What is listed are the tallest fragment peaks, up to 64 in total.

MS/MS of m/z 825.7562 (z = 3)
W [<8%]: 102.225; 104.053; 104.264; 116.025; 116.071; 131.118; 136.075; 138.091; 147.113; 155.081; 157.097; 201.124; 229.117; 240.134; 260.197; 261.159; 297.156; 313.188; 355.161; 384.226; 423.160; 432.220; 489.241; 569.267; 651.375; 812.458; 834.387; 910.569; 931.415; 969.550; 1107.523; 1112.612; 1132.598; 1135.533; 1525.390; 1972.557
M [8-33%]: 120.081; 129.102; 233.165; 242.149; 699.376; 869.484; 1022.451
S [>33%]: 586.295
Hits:
  IQAASEAYMGLVESGVGLIPGGGGNK	near certain
Modifications: none
Chemical formula: C107H175N29O36S
Theoretical neutral mass: 2474.2475 Da
Cleavages seen: 15 of 25
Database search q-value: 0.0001
Source protein: Probable 3-hydroxyacyl-CoA dehydrogenase (fadN, O32178)
Location: 597-622
Taxon: Bacillus subtilis
Order taken from the database: I1-Q2, S5-Y8, M9-G10, V12-E13, S14-V16
Fragment annotation:
104.053,M immonium
129.102,y1-H2O
136.075,Y immonium
147.113,y1
155.081,internal-PG
157.097,internal-GV
201.124,internal-VE-CO
229.117,internal-VE
242.149,b2
261.159,y2
313.188,b3
384.226,b4
432.220,y5
489.241,y6
569.267,y7-NH3
586.295,y7
699.376,y8
812.458,y9
834.387,b8
869.484,y10
1022.451,b10
1112.612,y13
1135.533,b11

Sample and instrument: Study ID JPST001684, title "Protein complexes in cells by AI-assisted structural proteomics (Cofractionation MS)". Sample source (organism): Bacillus subtilis subsp. subtilis str. 168. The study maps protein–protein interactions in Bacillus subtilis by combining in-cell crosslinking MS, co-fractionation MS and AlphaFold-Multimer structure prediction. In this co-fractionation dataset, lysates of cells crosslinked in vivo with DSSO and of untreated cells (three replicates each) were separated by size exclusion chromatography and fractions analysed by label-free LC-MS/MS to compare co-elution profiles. The sample: strain: 168. Protease: trypsin. The instrument in this experiment was Q Exactive.